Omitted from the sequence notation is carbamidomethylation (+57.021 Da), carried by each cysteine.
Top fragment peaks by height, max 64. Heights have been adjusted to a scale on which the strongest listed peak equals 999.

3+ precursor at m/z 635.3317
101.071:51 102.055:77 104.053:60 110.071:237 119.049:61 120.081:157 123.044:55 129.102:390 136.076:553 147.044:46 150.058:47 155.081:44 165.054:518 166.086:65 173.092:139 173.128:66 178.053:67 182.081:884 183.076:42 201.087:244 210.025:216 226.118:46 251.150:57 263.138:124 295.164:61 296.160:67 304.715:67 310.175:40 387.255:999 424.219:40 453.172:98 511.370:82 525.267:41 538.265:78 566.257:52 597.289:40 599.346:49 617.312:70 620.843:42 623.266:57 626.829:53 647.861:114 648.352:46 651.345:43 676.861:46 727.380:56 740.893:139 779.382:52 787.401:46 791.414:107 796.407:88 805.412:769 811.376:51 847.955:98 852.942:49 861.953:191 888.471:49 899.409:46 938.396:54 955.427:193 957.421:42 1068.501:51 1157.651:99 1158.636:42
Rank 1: KKNLDSTTVAVHGEEIY, 99%
Elemental formula: C83H134N22O29; Calculated mass: 1902.9687 Da; Mass error: +2.4 ppm; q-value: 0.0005; Organism: Homo sapiens; Observed mass: 1902.973 Da; Termini: one end was not made by the enzyme; Stretches of unproven order: N3-D5, S6-T8, V9-V11, G13-E14
Explained peaks: immonium E (102.055), immonium H (110.071), b2++ (129.102), immonium Y (136.076), y1 (182.081), y2 (295.164), int(HGEE) (453.172), b5 (599.346), b12++ (647.861), b14++ (740.893), b15-H2O++ (796.407), b15++ (805.412), b16-H2O++ (852.942), b16++ (861.953), b8 (888.471), b11 (1157.651)

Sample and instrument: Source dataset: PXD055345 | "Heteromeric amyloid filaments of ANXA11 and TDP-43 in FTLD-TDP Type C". The biological material was derived from Homo sapiens. Conditions of this sample: material: prefrontal cortex, sarkosyl-insoluble filament extract; clinical group: FTLD-TDP type C; extract: sarkosyl-insoluble, chymotrypsin digest; fraction: 2. Protease for the digest: chymotrypsin. Spectra were acquired by HCD fragmentation; the instrument was Q Exactive Plus.